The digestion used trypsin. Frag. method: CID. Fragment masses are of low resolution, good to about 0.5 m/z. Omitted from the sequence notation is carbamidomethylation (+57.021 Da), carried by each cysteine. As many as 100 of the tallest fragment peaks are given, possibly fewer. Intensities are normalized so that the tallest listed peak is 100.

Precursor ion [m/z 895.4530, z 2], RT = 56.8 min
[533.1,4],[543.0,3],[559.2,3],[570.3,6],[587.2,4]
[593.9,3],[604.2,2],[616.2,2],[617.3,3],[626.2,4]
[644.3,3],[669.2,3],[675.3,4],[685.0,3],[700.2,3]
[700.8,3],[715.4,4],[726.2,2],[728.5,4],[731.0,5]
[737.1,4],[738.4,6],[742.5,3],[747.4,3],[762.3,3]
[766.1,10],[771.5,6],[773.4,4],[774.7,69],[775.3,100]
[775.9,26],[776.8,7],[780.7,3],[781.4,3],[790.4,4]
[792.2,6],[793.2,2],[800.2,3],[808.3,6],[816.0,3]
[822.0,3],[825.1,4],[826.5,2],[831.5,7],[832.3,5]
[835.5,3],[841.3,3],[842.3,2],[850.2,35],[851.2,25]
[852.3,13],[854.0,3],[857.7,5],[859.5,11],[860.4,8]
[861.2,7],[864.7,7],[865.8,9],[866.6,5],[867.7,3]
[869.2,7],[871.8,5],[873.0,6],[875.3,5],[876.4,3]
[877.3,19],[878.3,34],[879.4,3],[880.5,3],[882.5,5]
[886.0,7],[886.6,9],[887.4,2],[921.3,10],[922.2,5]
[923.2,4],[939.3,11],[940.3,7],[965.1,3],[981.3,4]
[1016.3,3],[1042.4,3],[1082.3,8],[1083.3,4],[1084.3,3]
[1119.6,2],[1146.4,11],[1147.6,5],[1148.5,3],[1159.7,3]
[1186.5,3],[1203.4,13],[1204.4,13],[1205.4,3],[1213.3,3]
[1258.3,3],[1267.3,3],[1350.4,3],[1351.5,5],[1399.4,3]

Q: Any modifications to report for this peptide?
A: The answer is no.

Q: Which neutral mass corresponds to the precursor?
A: Neutral mass = 2 × (m/z − 1.00728) = 1788.891 Da.

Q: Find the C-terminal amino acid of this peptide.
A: K, lysine.

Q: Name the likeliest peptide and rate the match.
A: AGIPTFGPSSEAAALEGSK (very high)

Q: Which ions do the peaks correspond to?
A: 604.2 (y(6)+); 644.3 (b(7)+); 675.3 (y(7)+); 766.1 (y(16)-H2O++); 775.3 (y(16)++); 886.6 (precursor-H2O++); 1146.4 (y(12)+); 1203.4 (y(13)+)

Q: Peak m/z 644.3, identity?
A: The peak at m/z 644.3 is the ion b(7)+, which here means the first 7 residues (AGIPTFG), charge 1+.